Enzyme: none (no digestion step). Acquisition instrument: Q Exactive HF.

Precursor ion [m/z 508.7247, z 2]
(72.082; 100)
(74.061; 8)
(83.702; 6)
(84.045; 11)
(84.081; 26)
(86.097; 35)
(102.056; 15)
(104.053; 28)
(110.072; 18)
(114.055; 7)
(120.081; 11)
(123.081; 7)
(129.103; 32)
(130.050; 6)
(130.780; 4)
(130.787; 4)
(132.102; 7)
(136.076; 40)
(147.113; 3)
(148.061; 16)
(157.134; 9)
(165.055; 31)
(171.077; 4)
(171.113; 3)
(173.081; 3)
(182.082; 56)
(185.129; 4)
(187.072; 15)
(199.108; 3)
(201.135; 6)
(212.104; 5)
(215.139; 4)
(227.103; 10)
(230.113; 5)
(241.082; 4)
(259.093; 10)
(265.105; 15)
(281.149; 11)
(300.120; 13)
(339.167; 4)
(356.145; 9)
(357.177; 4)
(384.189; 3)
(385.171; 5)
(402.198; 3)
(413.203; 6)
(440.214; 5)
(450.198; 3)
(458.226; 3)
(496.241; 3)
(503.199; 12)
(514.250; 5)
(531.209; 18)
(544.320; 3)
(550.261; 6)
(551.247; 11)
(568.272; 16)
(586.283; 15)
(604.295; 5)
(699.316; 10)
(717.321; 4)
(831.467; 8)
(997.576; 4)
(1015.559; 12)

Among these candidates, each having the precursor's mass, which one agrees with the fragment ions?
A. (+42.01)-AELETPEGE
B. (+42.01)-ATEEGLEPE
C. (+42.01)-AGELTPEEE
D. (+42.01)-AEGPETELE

C: (+42.01)-AGELTPEEE.

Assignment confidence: confident, 99%
Annotated peaks: 86.10 [imm(L/I)], 148.06 [y1], 102.06 [imm(E)], 300.12 [b3], 503.20 [y4], 84.05 [imm(E-H2O)], 699.32 [y6-H2O], 259.09 [y2-H2O], 74.06 [imm(T)], 114.06 [b1], 130.05 [y1-H2O], 413.20 [b4], 514.25 [b5], 171.08 [b2], 717.32 [y6], 496.24 [b5-H2O]